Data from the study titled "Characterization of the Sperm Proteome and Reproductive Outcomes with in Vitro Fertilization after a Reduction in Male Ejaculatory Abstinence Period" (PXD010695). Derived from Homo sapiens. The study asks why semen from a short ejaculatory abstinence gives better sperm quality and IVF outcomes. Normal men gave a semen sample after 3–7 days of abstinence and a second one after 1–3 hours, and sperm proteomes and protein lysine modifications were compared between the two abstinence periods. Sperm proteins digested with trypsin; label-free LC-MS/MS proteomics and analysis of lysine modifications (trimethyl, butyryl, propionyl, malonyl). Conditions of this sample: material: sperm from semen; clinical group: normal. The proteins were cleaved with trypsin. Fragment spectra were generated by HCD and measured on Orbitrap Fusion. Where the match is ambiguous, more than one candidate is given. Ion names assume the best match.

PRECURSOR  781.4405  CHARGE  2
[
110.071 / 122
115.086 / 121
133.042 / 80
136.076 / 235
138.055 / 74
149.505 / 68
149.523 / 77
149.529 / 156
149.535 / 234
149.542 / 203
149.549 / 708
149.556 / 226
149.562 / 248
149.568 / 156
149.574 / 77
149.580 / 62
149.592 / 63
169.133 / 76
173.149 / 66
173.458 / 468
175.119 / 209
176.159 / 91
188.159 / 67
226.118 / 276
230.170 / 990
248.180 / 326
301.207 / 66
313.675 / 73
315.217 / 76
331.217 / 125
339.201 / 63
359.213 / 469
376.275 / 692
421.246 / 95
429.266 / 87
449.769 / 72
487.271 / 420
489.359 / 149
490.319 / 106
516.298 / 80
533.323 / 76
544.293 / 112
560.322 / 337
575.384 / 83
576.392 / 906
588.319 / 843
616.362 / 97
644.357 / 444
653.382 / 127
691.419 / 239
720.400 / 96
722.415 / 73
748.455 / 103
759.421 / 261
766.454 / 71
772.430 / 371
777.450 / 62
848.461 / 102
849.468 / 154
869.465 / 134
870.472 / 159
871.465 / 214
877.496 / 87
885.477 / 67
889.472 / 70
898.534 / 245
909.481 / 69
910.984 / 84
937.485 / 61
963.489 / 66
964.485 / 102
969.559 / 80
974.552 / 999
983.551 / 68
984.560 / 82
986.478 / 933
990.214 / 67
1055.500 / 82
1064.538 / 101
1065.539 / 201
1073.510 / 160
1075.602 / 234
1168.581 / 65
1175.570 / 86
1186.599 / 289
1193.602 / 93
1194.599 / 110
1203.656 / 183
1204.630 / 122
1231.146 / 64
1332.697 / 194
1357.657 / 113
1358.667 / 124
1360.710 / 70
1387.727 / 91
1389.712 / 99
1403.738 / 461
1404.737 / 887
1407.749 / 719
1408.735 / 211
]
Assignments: y1 = 376.275 | y2 = 489.359 | y3 = 576.392 | y4 = 691.419 | y5 = 877.496 | y6 = 974.552 | y7 = 1075.602 | y8 = 1203.656 | b1 = 359.213 | b2 = 487.271 | b3 = 588.319 | b6 = 986.478 | b7 = 1073.510 | b8 = 1186.599 | b7-H2O = 1055.500 | b8-H2O = 1168.581 | a1 = 331.217 | a3 = 560.322 | p-H2O++ = 772.430 | cleaved tag = 230.170
Ranking:
1) (+229.16)-EQTPWDSIK(+229.16) - 0.90
Modified residues: a TMT 6/10/11-plex tag on the N-terminus and a TMT 6/10/11-plex tag on K9; Formula: C65[13C]8H114N14[15N]2O21; Calculated monoisotopic mass: 1560.8554 Da; Error: +7.1 ppm; Intensity explained: 41%; Backbone bonds with an ion: 8 of 8; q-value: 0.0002; Species: Homo sapiens; Precursor neutral mass: 1560.866 Da